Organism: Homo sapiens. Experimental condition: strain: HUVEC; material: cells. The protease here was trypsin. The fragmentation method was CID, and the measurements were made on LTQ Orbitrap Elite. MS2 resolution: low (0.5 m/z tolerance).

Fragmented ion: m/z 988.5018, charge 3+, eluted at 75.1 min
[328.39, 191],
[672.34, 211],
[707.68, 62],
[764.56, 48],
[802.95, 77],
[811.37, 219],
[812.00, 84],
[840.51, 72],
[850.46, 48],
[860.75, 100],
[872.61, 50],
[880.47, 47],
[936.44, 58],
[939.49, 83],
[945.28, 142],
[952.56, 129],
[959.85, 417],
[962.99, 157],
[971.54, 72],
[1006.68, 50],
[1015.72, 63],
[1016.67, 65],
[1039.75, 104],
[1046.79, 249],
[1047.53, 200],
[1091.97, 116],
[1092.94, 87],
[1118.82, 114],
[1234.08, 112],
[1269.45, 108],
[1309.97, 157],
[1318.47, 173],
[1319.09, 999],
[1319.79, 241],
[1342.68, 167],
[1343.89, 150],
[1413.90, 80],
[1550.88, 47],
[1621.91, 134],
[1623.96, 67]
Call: VASGPSPGEGISPQSAQAPQAPGDNHVVPVL
Confidence in the match: 90%
Formula: C128H203N37O44
Monoisotopic mass: 2962.4785 Da
Precursor error: +1.7 ppm
Intensity explained: 66%
Bonds covered: 9 of 30
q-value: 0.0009
Taxon: Homo sapiens
Neutral mass: 2962.484 Da
Cleavage: one end was not made by the enzyme
Order taken from the database: V1-E9, G10-I11, P13-Q14, S15-Q17, P19-A21, P22-V27, P29-L31
Interpreted peaks: y3+ = 328.39 | y13++ = 672.34 | y14++ = 707.68 | b9-H2O+ = 764.56 | b18++ or a10+ = 811.37 | y17++ = 850.46 | b11+ = 952.56 | b21++ = 959.85 | y19++ = 962.99 | y20++ = 1006.68 | b12+ = 1039.75 | y10+ = 1046.79 | y22++ = 1091.97 | b13-H2O+ = 1118.82 | b27++ = 1269.45 | b28-H2O++ = 1309.97 | b28++ = 1319.09 | y13+ = 1342.68 | y14+ = 1413.90 | b17+ = 1550.88 | b18+ = 1621.91